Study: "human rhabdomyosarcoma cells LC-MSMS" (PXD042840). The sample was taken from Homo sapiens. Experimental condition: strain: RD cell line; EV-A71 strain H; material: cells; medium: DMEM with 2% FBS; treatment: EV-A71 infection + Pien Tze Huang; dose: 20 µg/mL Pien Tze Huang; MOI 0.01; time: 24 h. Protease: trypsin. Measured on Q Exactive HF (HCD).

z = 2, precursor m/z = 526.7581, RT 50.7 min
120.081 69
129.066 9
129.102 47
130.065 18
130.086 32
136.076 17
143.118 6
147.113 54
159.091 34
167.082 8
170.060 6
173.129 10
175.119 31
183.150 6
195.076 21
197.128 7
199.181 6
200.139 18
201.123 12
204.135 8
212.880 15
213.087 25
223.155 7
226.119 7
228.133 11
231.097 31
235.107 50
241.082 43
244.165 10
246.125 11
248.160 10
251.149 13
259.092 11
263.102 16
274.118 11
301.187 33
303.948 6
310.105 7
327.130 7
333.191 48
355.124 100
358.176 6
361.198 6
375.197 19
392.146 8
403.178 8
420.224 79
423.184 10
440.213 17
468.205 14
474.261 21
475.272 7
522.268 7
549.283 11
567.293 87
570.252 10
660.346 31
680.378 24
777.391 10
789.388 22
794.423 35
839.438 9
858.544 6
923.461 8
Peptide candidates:
1. EENLFSWK, probability 99%
Chemical formula: C49H69N11O15; Protein: Coilin (COIL, P38432); Protein positions: 398-405; Neutral mass: 1051.502 Da; Order taken from the database: none
Fragment matches: 355.124 b3-H2O | 567.293 y4 | 420.224 y3 | 120.081 imm. F | 147.113 y1 | 235.107 int FS | 333.191 y2 | 129.102 y1-H2O | 241.082 b2-H2O | 794.423 y6 | 159.091 imm. W | 130.086 y1-NH3 | 231.097 a2 | 680.378 y5 | 200.139 int NL-CO | 468.205 b4-H2O | 259.092 b2 | 246.125 int SW-CO | 549.283 y4-H2O | 274.118 int SW | 228.133 int NL | 777.391 y6-NH3 | 923.461 y7